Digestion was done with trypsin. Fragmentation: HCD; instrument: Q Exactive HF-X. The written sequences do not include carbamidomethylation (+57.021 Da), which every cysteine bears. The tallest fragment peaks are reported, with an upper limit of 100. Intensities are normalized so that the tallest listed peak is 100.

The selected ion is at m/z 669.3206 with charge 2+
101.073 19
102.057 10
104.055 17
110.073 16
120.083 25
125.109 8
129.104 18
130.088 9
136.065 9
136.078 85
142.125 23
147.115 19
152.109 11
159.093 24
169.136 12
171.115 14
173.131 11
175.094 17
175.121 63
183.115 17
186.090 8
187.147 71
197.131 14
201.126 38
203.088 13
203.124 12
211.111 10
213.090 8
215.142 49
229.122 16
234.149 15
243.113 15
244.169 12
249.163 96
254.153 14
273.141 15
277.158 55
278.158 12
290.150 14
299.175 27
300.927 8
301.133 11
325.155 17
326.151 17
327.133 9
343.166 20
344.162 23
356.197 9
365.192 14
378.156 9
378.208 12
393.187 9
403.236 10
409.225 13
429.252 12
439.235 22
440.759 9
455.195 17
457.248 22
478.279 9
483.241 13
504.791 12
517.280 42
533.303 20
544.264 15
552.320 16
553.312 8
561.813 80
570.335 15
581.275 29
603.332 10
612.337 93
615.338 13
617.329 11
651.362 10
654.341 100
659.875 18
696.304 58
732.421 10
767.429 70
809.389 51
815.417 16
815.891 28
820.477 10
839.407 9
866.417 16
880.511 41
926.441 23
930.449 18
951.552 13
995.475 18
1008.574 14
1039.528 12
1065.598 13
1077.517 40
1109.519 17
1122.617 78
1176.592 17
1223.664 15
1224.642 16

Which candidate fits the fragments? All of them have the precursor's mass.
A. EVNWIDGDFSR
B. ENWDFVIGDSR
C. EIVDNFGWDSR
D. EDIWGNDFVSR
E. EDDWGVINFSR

A fits best. Matched b and y ion counts: 9 for A, 1 for B, 1 for C, 1 for D and 2 for E.

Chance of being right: 99%
What each peak is:
ion	m/z
a_1+	102.057
F immonium	120.083
W immonium	159.093
y_1+	175.121
a_2+	201.126
b_2-H2O+	211.111
b_2+	229.122
b_3-H2O+	325.155
b_3+	343.166
y_3+	409.225
y_5+	581.275
y_6+	696.304
y_7+	809.389
y_8+	995.475
y_9+	1109.519